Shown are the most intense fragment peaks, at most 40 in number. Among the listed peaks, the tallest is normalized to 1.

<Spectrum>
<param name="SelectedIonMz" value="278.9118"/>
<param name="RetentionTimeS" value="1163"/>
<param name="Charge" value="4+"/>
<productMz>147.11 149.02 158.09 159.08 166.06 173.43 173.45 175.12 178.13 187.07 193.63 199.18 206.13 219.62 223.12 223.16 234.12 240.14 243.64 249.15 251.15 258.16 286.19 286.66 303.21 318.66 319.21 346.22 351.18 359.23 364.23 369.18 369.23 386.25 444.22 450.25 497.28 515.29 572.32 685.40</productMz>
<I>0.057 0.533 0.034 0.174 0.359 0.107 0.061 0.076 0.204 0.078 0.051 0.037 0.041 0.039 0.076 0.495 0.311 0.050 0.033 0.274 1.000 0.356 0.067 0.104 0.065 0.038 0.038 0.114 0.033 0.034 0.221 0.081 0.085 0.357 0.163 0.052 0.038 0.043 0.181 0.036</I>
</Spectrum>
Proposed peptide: IHILGEM[Oxidation]RK
Estimated probability: 99%
Mods: oxidation on M7
Theoretical neutral mass: 1111.6172 Da
Precursor error: +0.8 ppm
Explained intensity: 46%
Backbone bonds with an ion: 6 of 8
Source protein: Polyribonucleotide nucleotidyltransferase (pnp, Q18BI4)
Protein positions: 533-541
Taxon: Clostridioides difficile
Fragment ions: 147.11 (y1) | 223.16 (a2) | 251.15 (b2) | 286.19 (y2-NH3) | 286.66 (y5-CH4SO 2+) | 303.21 (y2) | 318.66 (y5 2+) | 346.22 (b3-H2O) | 364.23 (b3) | 386.25 (y3-CH4SO) | 450.25 (y3) | 515.29 (y4-CH4SO) | 572.32 (y5-CH4SO) | 685.40 (y6-CH4SO)

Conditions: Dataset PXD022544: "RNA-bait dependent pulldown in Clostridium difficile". The sample comes from Clostridioides difficile 630. Cleaved with trypsin. Instrument: Orbitrap Fusion, HCD.